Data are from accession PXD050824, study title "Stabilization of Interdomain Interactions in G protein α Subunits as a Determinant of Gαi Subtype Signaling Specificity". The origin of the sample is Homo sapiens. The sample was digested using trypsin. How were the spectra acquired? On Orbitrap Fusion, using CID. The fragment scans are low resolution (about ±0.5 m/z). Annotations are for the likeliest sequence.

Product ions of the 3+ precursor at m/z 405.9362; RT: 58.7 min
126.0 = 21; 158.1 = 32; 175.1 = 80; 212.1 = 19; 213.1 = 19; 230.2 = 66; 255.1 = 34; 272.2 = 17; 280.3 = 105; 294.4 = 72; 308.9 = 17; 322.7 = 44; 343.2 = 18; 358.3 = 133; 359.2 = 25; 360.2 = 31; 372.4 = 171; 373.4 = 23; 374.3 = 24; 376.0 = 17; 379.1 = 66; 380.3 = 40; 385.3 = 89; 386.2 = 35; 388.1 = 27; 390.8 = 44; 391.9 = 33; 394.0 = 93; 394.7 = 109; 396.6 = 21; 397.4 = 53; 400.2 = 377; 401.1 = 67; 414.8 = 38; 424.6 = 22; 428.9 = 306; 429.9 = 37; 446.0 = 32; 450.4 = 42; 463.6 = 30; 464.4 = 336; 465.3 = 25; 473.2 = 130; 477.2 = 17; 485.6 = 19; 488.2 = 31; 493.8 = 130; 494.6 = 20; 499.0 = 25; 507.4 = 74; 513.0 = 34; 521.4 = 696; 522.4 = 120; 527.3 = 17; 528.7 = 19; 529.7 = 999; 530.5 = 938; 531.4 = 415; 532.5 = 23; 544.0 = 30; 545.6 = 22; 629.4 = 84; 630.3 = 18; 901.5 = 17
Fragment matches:
mz,ion
175.1,y(1) +R
360.2,y(3) +AN
473.2,y(4) +L
629.4,y(6) +GV
294.4,b(1)++ +[TMT6plex]-K[TMT6plex]
372.4,b(3)++ +GV
428.9,b(4)++ +L
464.4,b(5)++ +A
521.4,b(6)++ +N
158.1,y(1)-NH3
400.2,precursor-H2O+++
630.3,y(6) isotope
Candidates, best first:
  [TMT6plex]-K[TMT6plex]GVLANR (99%)
Molecular formula: C48[13C]8H100N14[15N]2O13 | Precursor error: +0.2 ppm | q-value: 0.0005 | Source protein: Dehydrogenase/reductase SDR family member 2, mitochondrial (DHRS2, Q13268) | Protein positions: 31-37 | Taxon: Homo sapiens | Residues whose order the peaks leave open: G2-V3